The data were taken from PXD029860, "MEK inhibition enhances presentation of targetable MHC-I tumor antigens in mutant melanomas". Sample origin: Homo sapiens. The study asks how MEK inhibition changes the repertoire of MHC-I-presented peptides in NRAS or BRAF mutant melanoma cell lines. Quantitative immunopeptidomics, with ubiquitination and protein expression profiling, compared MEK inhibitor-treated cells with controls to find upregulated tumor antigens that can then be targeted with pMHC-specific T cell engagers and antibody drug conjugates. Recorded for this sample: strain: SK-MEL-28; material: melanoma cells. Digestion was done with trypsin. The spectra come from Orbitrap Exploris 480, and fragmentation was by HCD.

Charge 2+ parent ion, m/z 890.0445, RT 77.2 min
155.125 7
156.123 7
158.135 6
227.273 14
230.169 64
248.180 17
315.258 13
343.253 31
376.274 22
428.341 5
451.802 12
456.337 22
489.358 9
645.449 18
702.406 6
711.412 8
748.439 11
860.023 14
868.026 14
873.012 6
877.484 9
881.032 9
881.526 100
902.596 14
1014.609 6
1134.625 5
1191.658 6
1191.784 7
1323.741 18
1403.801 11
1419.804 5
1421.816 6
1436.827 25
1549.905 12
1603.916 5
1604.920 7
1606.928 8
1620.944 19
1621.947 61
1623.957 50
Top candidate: [+229.1629]-LIYEETRGVLK[+229.1629] (prob. 99%)
Modified residues: a TMT 6/10/11-plex tag on the N-terminus and a TMT 6/10/11-plex tag on K11 | Mass error: +2.1 ppm | Bond coverage: 8 of 10 | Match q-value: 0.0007 | From protein: Histone H4 (H4C1, P62805) | Organism: Homo sapiens | Measured neutral mass: 1778.074 Da | Peptide ends: one end was not made by the enzyme
Fragment assignments:
376.274,y1
489.358,y2
645.449,y4
902.596,y6
451.802,y6++
1323.741,y9
1436.827,y10
343.253,b1
456.337,b2
748.439,b4
877.484,b5
1134.625,b7
1191.658,b8
1403.801,b10
702.406,b10++
1014.609,y7-NH3
1419.804,y10-NH3
315.258,a1
428.341,a2
881.032,precursor-H2O++
881.526,precursor-NH3++
230.169,cleaved tag